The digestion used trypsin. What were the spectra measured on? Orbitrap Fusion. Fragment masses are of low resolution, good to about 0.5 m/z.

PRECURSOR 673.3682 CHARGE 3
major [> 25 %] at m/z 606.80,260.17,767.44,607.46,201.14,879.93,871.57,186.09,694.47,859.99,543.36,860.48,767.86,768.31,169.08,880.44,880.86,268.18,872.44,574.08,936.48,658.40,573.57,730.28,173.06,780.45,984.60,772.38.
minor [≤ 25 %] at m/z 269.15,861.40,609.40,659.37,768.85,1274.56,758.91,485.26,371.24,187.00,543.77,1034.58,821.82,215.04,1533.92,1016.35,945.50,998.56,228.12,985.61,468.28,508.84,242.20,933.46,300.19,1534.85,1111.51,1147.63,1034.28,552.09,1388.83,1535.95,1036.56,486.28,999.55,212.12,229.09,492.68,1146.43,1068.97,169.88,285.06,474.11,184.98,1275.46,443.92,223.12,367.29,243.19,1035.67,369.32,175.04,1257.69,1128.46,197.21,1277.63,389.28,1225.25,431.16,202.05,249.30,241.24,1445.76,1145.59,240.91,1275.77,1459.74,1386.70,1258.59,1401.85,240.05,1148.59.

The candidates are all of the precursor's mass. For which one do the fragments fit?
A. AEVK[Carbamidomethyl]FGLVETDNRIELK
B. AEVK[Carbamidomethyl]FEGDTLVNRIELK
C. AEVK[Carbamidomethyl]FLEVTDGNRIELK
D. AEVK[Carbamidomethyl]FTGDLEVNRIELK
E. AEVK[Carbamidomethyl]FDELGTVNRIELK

Option: B; peptide: AEVK[Carbamidomethyl]FEGDTLVNRIELK. Matched b and y ion counts: 16 for A, 24 for B, 15 for C, 19 for D and 18 for E.

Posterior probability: 90%
Assignments: [(606.80, "y15^3"), (260.17, "y2"), (767.44, "y13^2"), (201.14, "b2"), (879.93, "b15^2"), (871.57, "y7"), (859.99, "y14^2"), (543.36, "y9^2"), (872.44, "y7 13C"), (574.08, "b10^2 or y14^3"), (936.48, "b16^2"), (658.40, "y5"), (173.06, "a2"), (984.60, "y8"), (772.38, "y6"), (485.26, "b4"), (371.24, "y3-H2O"), (1034.58, "b9"), (1533.92, "y13"), (985.61, "y8 13C"), (468.28, "b4-NH3"), (508.84, "b9-H2O^2"), (242.20, "y2-H2O"), (933.46, "b8"), (300.19, "b3"), (1534.85, "y13 13C"), (1147.63, "b10"), (492.68, "y8^2"), (1035.67, "b9 13C"), (1257.69, "y11"), (389.28, "y3"), (1386.70, "y12"), (1258.59, "y11 13C"), (1148.59, "b10 13C")]